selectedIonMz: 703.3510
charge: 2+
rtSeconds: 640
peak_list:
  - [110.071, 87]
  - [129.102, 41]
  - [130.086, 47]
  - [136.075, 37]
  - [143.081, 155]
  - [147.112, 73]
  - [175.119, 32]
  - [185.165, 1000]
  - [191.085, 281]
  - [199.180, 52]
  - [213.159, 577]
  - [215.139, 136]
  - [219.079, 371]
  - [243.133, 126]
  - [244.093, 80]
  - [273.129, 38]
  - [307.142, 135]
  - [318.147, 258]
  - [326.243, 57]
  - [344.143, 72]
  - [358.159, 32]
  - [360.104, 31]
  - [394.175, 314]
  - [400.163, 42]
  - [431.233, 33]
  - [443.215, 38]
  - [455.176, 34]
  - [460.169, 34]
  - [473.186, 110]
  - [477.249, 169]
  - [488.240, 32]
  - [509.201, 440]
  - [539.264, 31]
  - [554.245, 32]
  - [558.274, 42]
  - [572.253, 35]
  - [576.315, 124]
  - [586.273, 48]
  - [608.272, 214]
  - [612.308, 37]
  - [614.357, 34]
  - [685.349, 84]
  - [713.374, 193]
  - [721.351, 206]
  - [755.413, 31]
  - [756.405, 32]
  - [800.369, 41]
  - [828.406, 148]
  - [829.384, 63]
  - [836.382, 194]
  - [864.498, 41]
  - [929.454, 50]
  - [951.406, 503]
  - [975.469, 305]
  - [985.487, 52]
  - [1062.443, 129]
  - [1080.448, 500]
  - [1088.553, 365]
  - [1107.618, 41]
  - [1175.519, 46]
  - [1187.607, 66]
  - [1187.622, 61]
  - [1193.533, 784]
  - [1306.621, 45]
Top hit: VILEDDLVDSC[Carbamidomethyl]K
P(correct): 0.99
PTMs: carbamidomethylation on C11
Calculated monoisotopic mass: 1404.6806 Da
Bonds covered: 11 of 11
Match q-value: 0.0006
Measured neutral mass: 1404.687 Da
Labelled peaks: 185.17 a2, 1193.53 y10, 213.16 b2, 951.41 y8, 1080.45 y9, 509.20 y4, 394.18 y3, 608.27 y5, 721.35 y6, 836.38 y7, 215.14 internal LE-CO, 307.14 y2, 1062.44 y9-H2O, 243.13 internal LE, 473.19 internal LEDD, 147.11 y1, 344.14 internal DDL, 326.24 b3, 130.09 y1-NH3, 1175.52 y10-H2O, 1306.62 y11, 129.10 y1-H2O, 443.22 internal DDLV, 358.16 internal LED, 360.10 internal EDD

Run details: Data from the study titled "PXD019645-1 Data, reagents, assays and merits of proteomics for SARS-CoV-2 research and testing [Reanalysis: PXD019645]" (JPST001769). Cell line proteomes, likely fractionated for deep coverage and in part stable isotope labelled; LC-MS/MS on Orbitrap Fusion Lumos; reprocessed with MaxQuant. The enzyme used for digestion was trypsin. Instrument of acquisition: Orbitrap Fusion Lumos.